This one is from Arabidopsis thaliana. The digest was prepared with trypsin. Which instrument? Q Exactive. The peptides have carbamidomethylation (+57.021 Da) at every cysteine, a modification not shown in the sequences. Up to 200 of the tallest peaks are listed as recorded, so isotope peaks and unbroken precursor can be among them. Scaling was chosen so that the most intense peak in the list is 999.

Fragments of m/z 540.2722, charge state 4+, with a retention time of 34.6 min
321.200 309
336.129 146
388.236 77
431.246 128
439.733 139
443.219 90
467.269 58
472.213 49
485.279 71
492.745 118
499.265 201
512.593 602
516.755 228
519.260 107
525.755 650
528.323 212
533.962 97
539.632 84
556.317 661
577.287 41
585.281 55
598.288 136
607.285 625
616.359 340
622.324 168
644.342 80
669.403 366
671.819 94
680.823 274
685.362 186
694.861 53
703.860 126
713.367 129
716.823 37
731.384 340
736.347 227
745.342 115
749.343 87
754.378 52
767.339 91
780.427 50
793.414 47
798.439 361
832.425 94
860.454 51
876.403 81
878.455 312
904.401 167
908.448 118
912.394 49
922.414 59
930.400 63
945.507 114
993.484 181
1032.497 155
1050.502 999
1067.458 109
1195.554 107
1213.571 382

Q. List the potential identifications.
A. LGAKDAIEFYGDFDGKFHK
Est. probability: 99%
Close rivals: nothing close

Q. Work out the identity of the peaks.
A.
1050.502: y9
556.317: b6
525.755: y9²⁺
607.285: y10²⁺
1213.571: y10
669.403: b7
798.439: b8
616.359: y5
731.384: y6
878.455: y7
680.823: y11²⁺
516.755: y9-H2O²⁺
736.347: y12-H2O²⁺
993.484: y8
1032.497: y9-H2O
439.733: y7²⁺
598.288: y10-H2O²⁺
713.367: y6-H2O
431.246: y3
745.342: y12²⁺
945.507: b9
1195.554: y10-H2O
671.819: y11-H2O²⁺
485.279: b5
467.269: b5-H2O
860.454: y7-H2O
780.427: b8-H2O

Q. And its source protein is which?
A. Peroxiredoxin-2F, mitochondrial (PRXIIF, Q9M7T0), residues 130 to 148; it is shared, with other genes numbering 1.

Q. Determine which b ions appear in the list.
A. b5, b6, b7, b8 and b9.

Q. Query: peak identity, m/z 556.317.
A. For m/z 556.317, the assignment is b6: the first 6 residues (LGAKDA), charge 1+.